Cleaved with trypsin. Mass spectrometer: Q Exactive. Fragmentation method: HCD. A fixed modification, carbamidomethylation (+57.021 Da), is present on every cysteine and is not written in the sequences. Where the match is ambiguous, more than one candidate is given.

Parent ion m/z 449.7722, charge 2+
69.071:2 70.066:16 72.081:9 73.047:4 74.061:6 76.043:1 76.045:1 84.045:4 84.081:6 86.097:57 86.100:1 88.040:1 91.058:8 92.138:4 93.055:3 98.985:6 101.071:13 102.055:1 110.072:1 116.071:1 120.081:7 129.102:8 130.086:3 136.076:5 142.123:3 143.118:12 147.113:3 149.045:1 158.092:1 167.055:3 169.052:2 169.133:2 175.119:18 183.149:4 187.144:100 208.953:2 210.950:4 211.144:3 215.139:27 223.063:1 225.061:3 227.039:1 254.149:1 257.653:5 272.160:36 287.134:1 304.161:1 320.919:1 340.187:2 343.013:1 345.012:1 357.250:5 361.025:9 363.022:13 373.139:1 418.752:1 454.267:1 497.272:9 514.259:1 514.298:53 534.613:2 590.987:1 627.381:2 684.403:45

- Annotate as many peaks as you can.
  y1 +R 175.119, y2 +E 304.161, y4 +PI 514.298, y4^2 257.653, y5 +I 627.381, y6 +G 684.403, b2 +TL 215.139, b3 +G 272.160, y1-NH3 158.092, y2-NH3 287.134, y4-NH3 497.272, b3-H2O 254.149, a1 74.061, a2 187.144, int(IP-CO) 183.149, int(IP) 211.144, int(PIE) 340.187, imm P 70.066, imm E-H2O 84.045, imm L/I 86.097, imm E 102.055

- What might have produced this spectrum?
  TLGIPIER (prob. 99%)

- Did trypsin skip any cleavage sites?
  None were missed.